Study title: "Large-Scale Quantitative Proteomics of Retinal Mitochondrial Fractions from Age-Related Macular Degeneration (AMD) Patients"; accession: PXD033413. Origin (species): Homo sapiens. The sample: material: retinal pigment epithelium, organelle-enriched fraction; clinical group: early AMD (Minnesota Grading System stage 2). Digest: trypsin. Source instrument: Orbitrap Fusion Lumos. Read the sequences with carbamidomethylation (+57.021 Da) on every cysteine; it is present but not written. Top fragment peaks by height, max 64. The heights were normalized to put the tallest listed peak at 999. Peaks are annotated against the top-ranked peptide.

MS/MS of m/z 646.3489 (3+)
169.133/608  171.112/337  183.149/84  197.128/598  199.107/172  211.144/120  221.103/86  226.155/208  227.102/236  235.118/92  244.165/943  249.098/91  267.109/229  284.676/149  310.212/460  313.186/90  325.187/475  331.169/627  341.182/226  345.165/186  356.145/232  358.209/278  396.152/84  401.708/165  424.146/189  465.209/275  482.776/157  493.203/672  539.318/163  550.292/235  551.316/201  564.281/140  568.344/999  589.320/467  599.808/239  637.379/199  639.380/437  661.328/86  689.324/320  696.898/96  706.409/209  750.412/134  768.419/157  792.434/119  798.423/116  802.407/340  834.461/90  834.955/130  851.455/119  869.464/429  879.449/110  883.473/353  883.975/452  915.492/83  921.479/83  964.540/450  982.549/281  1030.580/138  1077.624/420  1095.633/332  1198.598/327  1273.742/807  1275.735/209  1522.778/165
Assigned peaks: none
Assignment: unknown